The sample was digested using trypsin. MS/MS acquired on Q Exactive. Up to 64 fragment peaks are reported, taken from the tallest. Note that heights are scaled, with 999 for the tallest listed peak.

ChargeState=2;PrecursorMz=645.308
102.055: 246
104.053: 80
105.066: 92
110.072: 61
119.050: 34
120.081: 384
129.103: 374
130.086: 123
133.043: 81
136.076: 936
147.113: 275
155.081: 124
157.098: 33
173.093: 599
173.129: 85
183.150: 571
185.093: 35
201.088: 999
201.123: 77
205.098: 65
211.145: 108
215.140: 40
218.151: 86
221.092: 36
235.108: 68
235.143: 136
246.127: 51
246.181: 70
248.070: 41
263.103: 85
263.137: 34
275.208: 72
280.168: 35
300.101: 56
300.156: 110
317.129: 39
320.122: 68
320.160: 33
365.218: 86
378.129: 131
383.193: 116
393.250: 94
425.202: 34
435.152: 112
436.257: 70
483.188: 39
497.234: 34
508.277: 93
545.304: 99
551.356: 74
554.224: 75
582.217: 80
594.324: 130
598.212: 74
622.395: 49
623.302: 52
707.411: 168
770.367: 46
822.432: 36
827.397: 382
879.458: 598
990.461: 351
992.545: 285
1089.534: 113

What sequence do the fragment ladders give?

The neutral mass of the precursor (m/z 645.308, 2+) is 1288.601 Da.

In the y series, reading runs from the C-terminus and begins at water plus a proton (19.018):
y1 147.113: +128.095 = K
y2 246.181: +99.068 = V
y3 393.250: +147.069 = F
y4 508.277: +115.027 = D
y5 623.302: +115.025 = D
y6 770.367: +147.065 = F
y7 827.397: +57.030 = G
y8 990.461: +163.064 = Y
y9 1089.534: +99.073 = V
From the last y ion to the intact peptide (MH+): 200.07 = possibly A + E (order not shown)

Reading from the N-terminal end, the b series starts at a proton (1.007):
b2 201.088: +200.081 = possibly A + E (order not shown)
b3 300.156: +99.068 = V

That gives (200.081 Da)VYGFDDFVK; these steps do not settle the rest.

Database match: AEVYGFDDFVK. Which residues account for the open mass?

- AE: calculated 200.080, observed 200.081
Its calculated mass is 1288.598 Da, and the precursor gives 1288.601.

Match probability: 99%
Fragment matches: [(102.055, "imm. E"), (120.081, "imm. F"), (129.103, "y1-H2O"), (130.086, "y1-NH3"), (136.076, "imm. Y"), (147.113, "y1"), (173.093, "a2"), (201.088, "b2"), (205.098, "int. GF"), (221.092, "int. YG"), (235.108, "int. FD-CO"), (246.181, "y2"), (263.103, "int. FD"), (300.156, "b3"), (320.122, "int. GFD"), (320.160, "int. VYG"), (378.129, "int. FDD"), (393.250, "y3"), (435.152, "int. GFDD"), (483.188, "int. YGFD"), (508.277, "y4"), (623.302, "y5"), (770.367, "y6"), (827.397, "y7"), (990.461, "y8"), (1089.534, "y9")]
Looks chimeric with: LSPIGDIGTAFAK, charge 2, m/z 645.36; its peaks: b2 201.123, y2 218.151, y3 365.218, y4 436.257, y6 594.324, y7 707.411, y8 822.432, y9 879.458, y10 992.545